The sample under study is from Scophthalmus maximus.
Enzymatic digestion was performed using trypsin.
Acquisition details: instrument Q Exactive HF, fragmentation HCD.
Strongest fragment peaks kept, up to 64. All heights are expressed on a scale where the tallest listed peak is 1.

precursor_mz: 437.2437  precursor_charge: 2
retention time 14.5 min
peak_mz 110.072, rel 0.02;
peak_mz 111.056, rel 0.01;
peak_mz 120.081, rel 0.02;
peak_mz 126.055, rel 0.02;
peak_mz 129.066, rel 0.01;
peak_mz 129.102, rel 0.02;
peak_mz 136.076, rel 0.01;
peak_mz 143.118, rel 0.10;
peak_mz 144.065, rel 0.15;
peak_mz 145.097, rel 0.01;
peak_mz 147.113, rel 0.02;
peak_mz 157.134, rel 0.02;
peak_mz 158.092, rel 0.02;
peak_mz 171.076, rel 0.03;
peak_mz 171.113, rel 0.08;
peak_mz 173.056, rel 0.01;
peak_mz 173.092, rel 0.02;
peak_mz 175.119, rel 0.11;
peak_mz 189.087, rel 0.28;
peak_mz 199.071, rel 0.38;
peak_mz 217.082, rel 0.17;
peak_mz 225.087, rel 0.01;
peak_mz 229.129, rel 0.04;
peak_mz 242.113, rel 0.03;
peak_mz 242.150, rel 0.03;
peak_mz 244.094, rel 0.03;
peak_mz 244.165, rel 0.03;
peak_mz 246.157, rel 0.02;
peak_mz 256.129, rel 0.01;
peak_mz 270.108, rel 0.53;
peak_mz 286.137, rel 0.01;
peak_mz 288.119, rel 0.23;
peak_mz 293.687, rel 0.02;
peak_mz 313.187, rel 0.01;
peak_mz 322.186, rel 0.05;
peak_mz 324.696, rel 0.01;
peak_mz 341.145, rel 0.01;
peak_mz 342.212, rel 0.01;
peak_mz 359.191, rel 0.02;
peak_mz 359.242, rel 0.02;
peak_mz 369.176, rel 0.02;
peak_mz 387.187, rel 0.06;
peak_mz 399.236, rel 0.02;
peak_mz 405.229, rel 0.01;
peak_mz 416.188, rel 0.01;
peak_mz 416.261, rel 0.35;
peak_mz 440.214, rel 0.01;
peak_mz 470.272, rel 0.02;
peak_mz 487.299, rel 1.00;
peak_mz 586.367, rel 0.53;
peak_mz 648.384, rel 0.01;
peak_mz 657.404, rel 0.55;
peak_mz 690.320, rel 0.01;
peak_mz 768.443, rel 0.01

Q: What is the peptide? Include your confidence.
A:
1. DTAVAGLAR: 0.99

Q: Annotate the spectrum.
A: 175.119: y1 +R, 246.157: y2 +A, 359.242: y3 +L, 416.261: y4 +G, 487.299: y5 +A, 586.367: y6 +V, 293.687: y6 2+, 657.404: y7 +A, 217.082: b2 +DT, 288.119: b3 +A, 387.187: b4 +V, 158.092: y1-NH3, 229.129: y2-NH3, 342.212: y3-NH3, 399.236: y4-NH3, 470.272: y5-NH3, 199.071: b2-H2O, 270.108: b3-H2O, 369.176: b4-H2O, 440.214: b5-H2O, 189.087: a2, 359.191: a4, 129.066: int AG, 143.118: int AV-CO, 145.097: int TA-CO, 171.113: int AV, 173.092: int TA, 242.150: int AVA, 313.187: int AGLA

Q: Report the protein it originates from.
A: Trifunctional enzyme subunit alpha, mitochondrial (hadhab, A0A8D3CEM1), residues 420 to 428; it is shared, with other genes numbering 1.

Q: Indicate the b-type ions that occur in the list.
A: b2, b3 and b4.